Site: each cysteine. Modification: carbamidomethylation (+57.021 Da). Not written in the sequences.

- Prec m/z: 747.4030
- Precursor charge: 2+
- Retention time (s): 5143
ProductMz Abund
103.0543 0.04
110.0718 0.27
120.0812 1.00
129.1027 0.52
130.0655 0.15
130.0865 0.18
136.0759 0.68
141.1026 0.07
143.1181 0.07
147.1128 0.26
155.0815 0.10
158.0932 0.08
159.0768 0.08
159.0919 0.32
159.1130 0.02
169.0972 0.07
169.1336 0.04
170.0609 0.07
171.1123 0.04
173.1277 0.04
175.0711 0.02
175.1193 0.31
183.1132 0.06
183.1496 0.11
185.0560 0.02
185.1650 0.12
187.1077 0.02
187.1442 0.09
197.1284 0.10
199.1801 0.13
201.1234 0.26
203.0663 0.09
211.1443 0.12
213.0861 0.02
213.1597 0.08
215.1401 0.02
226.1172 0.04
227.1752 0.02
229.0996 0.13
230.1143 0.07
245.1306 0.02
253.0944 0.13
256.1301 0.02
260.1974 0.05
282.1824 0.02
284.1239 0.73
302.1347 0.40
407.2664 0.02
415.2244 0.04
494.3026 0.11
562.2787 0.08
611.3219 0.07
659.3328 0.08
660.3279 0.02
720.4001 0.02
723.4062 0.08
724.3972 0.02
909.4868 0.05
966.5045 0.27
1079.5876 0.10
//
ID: DSVILGWTQSFLK
Probability: 0.99
Mods: none
Elemental formula: C70H108N16O20
Theoretical neutral mass: 1492.7926 Da
Cleavages seen: 10 of 12
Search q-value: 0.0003
Annotation: F immonium 120.0812; y1-H2O 129.1027; y1-NH3 130.0865; internal LG-CO 143.1181; y1 147.1128; W immonium 159.0919; internal SV-CO 159.1130; internal SV-H2O 169.0972; internal LG 171.1123; a2 175.0711; b2-H2O 185.0560; internal VI-CO 185.1650; internal SV 187.1077; internal IL-CO 199.1801; b2 203.0663; internal VI 213.1597; internal IL 227.1752; internal TQ 230.1143; y2 260.1974; b3-H2O 284.1239; b3 302.1347; y3 407.2664; b4 415.2244; y4 494.3026; y6 723.4062; y7 909.4868; y8 966.5045; y9 1079.5876

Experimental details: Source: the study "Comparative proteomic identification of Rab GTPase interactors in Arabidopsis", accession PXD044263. The sample was taken from Arabidopsis thaliana. Experimental condition: strain: Col-0; material: roots; treatment: naphthyl acetic acid; dose: 5 µM; time: 3 days after treatment (17 days growth); medium: 0.3x Murashige and Skoog, 1% sucrose, liquid; extract: anti-GFP co-immunoprecipitation of crosslinked microsomes. Peptides were produced with trypsin as the protease. What were the spectra measured on? Q Exactive.